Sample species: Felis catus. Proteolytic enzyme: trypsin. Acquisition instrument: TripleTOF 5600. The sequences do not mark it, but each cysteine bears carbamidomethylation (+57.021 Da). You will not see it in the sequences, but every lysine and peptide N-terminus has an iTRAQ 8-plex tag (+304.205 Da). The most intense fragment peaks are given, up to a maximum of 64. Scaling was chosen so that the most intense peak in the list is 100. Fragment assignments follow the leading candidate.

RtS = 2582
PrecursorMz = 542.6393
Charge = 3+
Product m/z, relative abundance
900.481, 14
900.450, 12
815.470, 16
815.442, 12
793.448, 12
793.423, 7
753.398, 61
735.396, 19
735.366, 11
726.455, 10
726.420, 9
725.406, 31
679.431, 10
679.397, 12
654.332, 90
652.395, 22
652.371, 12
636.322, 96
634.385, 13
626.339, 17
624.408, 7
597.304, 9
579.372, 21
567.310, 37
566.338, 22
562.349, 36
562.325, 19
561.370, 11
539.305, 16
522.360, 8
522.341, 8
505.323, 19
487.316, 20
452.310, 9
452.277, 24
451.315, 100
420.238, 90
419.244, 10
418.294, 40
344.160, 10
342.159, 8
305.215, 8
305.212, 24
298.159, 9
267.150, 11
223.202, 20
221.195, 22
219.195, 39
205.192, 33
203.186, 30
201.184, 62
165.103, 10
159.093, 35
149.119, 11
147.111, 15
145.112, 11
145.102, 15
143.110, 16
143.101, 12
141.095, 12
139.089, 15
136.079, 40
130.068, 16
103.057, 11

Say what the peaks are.
451.315 [y1 +K]; 579.372 [y2 +Q]; 726.455 [y3 +F]; 420.238 [b1 +D]; 567.310 [b2 +F]; 654.332 [b3 +S]; 753.398 [b4 +V]; 900.481 [b5 +F]; 562.349 [y2-NH3]; 636.322 [b3-H2O]; 735.396 [b4-H2O]; 539.305 [a2]; 626.339 [a3]; 725.406 [a4]; 305.212 [tag ion]

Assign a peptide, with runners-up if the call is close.
  DFSVFFQK 99%

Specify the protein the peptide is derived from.
Mitochondrial proton/calcium exchanger protein (LETM1, A0ABI7YK53), residues 284 to 291.